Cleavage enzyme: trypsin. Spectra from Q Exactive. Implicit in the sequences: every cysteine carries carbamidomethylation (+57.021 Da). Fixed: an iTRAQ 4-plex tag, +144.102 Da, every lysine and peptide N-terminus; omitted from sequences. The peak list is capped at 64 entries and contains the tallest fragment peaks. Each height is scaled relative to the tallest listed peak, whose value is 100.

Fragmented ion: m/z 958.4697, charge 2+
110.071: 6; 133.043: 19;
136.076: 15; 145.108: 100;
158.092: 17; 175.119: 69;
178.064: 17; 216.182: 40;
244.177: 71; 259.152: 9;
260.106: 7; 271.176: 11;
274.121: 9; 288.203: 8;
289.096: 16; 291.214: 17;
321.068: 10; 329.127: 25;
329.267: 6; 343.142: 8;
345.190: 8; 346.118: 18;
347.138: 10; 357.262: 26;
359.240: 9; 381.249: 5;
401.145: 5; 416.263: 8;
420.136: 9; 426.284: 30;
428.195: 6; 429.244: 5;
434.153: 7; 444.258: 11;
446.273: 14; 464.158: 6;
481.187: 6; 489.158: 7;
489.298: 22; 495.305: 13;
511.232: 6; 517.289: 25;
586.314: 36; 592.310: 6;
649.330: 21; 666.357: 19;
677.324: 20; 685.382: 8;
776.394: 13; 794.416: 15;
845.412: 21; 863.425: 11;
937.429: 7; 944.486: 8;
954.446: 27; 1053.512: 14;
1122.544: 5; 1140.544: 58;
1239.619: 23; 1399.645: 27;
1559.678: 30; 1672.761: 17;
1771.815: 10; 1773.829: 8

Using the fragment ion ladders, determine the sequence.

The neutral mass calculated from the precursor m/z 958.4697 and charge 2+ is 1914.925 Da.

y ladder (C-terminus first), start = water + proton (19.018):
y1 175.119: +156.101 = R
y2 288.203: +113.084 = L/I
y3 359.240: +71.037 = A
y4 446.273: +87.033 = S
y6 666.357: +220.084 = a gap that may be G + Y (this step gives no order)
y7 794.416: +128.059 = Q
y8 954.446: +160.030 = C(+57.02)
y9 1053.512: +99.066 = V
y10 1140.544: +87.032 = S
y11 1239.619: +99.075 = V
y12 1399.645: +160.026 = C(+57.02)
y13 1559.678: +160.033 = C(+57.02)
y14 1672.761: +113.083 = L/I
Gap between the last y ion and the whole peptide (MH+): 243.17 = V with the terminal +144.10

The b ions, taken from the N-terminus, build up from a proton (1.007):
b1 244.177: +243.170 = V with the terminal +144.10
b2 357.262: +113.085 = L/I
b3 517.289: +160.027 = C(+57.02)
b4 677.324: +160.035 = C(+57.02)
b5 776.394: +99.070 = V
b6 863.425: +87.031 = S

These singly charged ions give only part of the sequence: VLCCVSVCQ[220.084]SALR. Each L may be isoleucine.

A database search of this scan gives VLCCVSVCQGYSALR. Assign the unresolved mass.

220.084 Da is GY, whose residues add up to 220.085.
The peptide's calculated mass is 1914.924 Da.

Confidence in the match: 0.99
Annotated peaks: 133.04 = imm(C(cam)), 136.08 = imm(Y), 145.11 = whole tag, 158.09 = y1-NH3, 175.12 = y1, 216.18 = a1, 244.18 = b1, 260.11 = int(CV), 271.18 = y2-NH3, 274.12 = int(LC), 288.20 = y2, 289.10 = int(CQ), 321.07 = int(CC), 329.13 = int(CVS-H2O), 329.27 = a2, 346.12 = int(CQG), 347.14 = int(CVS), 357.26 = b2, 359.24 = y3, 420.14 = int(CCV), 429.24 = y4-NH3, 434.15 = int(LCC), 446.27 = y4, 489.30 = a3, 517.29 = b3, 592.31 = y5-NH3, 649.33 = y6-NH3, 666.36 = y6, 677.32 = b4, 776.39 = b5, 794.42 = y7, 845.41 = b6-H2O, 863.43 = b6, 944.49 = b7-H2O, 954.45 = y8, 1053.51 = y9, 1140.54 = y10, 1239.62 = y11, 1399.65 = y12, 1559.68 = y13, 1672.76 = y14